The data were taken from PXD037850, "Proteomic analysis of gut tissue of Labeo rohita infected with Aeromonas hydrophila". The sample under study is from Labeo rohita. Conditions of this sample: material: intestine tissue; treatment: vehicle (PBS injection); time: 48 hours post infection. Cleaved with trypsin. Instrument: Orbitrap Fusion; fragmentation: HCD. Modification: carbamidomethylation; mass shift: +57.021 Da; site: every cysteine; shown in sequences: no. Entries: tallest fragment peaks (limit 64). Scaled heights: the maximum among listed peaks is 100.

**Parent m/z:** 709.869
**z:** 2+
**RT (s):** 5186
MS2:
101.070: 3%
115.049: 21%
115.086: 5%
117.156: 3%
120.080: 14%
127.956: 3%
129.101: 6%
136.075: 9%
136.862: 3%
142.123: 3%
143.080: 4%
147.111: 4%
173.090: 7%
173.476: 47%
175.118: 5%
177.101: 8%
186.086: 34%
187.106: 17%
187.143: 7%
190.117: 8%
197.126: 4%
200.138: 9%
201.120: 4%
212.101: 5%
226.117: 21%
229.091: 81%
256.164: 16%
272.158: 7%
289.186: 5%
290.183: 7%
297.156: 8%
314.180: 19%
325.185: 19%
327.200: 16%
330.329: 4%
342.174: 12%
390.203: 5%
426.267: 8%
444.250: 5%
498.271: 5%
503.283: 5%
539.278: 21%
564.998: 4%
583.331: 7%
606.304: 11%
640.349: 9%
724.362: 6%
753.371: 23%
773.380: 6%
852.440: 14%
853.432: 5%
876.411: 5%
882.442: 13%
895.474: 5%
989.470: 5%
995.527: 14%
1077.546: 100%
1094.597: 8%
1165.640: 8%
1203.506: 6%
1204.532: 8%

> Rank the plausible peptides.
{"[Carbamyl]-ANIPQVFSVDASK": "highly likely"}

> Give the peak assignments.
m/z 101.070: Q immonium
m/z 115.049: b1
m/z 120.080: F immonium
m/z 129.101: y1-H2O
m/z 147.111: y1
m/z 187.106: internal-SV
m/z 226.117: internal-PQ
m/z 229.091: b2
m/z 314.180: a3
m/z 325.185: internal-NIP
m/z 342.174: b3
m/z 539.278: y10^2
m/z 606.304: y6
m/z 753.371: y7
m/z 852.440: y8
m/z 882.442: b8-H2O
m/z 1077.546: y10

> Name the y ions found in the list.
y1, y6, y7, y8 and y10.